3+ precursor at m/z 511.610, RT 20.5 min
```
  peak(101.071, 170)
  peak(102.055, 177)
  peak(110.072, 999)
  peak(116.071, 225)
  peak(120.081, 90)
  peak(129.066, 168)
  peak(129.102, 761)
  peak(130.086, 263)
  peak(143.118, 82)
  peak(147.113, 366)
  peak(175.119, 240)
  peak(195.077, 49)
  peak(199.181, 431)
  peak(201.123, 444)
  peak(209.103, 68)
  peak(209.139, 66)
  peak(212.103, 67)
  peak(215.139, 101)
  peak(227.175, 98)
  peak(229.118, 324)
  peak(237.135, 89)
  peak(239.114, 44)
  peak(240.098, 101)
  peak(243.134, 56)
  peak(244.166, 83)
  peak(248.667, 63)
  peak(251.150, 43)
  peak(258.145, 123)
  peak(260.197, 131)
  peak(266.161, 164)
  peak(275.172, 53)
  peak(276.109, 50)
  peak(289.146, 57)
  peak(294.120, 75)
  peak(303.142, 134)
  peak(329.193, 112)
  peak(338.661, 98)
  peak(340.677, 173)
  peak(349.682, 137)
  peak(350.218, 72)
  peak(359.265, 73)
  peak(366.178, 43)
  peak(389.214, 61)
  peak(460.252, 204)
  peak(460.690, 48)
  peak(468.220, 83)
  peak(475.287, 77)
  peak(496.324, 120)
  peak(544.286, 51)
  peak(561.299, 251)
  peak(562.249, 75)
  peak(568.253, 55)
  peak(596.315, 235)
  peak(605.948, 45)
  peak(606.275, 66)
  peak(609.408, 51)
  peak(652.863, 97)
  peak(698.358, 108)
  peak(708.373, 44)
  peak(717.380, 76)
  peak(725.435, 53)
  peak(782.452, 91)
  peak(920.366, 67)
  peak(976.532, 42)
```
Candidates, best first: {"VEISQGHGHISLQK": "99%"}
Modifications: none
Molecular formula: C66H109N21O21
Monoisotopic mass: 1531.8107 Da
Explained intensity: 49%
Bond coverage: 9 of 13
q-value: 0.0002
Labelled peaks: 101.071 [imm Q]; 102.055 [imm E]; 110.072 [imm H]; 129.102 [y(1)-H2O]; 130.086 [y(1)-NH3]; 147.113 [y(1)]; 201.123 [a(2)]; 229.118 [b(2)]; 258.145 [y(2)-NH3]; 275.172 [y(2)]; 475.287 [y(4)]; 544.286 [y(10)-NH3(2+)]; 596.315 [y(11)(2+)]; 652.863 [y(12)(2+)]; 708.373 [y(13)-H2O(2+)]; 717.380 [y(13)(2+)]; 725.435 [y(6)]; 782.452 [y(7)]; 976.532 [y(9)]

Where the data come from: The peptides result from digestion with trypsin. The peptides were measured on Q Exactive HF-X.